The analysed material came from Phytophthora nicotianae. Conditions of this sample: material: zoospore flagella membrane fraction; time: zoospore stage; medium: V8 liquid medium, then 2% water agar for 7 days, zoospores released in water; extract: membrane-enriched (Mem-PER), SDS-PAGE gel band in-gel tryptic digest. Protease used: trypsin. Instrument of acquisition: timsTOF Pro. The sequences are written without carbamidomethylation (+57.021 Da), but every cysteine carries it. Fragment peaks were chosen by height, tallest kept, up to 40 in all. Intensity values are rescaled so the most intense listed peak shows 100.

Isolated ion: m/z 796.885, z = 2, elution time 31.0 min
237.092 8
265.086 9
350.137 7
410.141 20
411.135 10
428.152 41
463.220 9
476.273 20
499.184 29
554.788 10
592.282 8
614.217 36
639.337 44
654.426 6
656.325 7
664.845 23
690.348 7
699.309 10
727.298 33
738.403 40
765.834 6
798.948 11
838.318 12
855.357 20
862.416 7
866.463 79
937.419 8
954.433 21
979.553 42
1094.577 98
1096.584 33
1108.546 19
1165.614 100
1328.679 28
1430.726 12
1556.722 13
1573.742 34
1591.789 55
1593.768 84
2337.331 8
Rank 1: M(+31.99)TYADLQVYDLTK (0.90)
Molecular formula: C70H109N15O25S
Cleavages seen: 8 of 12
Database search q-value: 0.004
Observed mass: 1591.755 Da
Interpreted peaks:
y4: 476.273
y5: 639.337
y6: 738.403
y7: 866.463
y8: 979.553
y9: 1094.577
y10: 1165.614
y11: 1328.679
y11++: 664.845
b2: 265.086
b3: 428.152
b4: 499.184
b5: 614.217
b6: 727.298
b7: 855.357
b8: 954.433
y11-NH3++: 656.325
b3-H2O: 410.141
a2: 237.092
a6: 699.309
int YAD: 350.137
int YADL: 463.220